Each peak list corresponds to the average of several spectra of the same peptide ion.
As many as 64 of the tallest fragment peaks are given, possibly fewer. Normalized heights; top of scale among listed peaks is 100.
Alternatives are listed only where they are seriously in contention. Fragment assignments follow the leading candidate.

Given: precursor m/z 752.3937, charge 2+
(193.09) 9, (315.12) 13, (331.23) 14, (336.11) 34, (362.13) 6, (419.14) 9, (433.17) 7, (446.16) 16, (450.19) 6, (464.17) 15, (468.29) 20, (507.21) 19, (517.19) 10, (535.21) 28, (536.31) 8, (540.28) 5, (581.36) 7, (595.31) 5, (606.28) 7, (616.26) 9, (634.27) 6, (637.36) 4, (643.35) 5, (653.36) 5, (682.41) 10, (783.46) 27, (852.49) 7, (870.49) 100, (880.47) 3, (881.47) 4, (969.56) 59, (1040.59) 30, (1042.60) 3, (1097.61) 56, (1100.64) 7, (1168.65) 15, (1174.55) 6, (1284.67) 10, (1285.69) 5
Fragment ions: [(870.49, "y8"), (969.56, "y9"), (1097.61, "y11"), (336.11, "b3"), (1040.59, "y10"), (535.21, "b6"), (783.46, "y7"), (468.29, "y4"), (507.21, "a6"), (446.16, "b5-H2O"), (1168.65, "y12"), (464.17, "b5"), (331.23, "y3"), (315.12, "int. N[Deamidated]AGA"), (682.41, "y6"), (517.19, "b6-H2O"), (193.09, "a2"), (616.26, "b7-H2O"), (581.36, "y5"), (606.28, "a7"), (852.49, "y8-H2O"), (634.27, "b7")]
Proposed peptide: GYN[Deamidated]AGAVSTTLHLAK [0.99]
Mods: deamidation on N3 | Formula: C66H106N18O22 | Calculated mass: 1502.7729 Da | Bonds covered: 10 of 14 | Order not fixed by the main ion series: G1-N3, L13-K15

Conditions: Organism of origin: Zea mays. Fragmentation method: CID.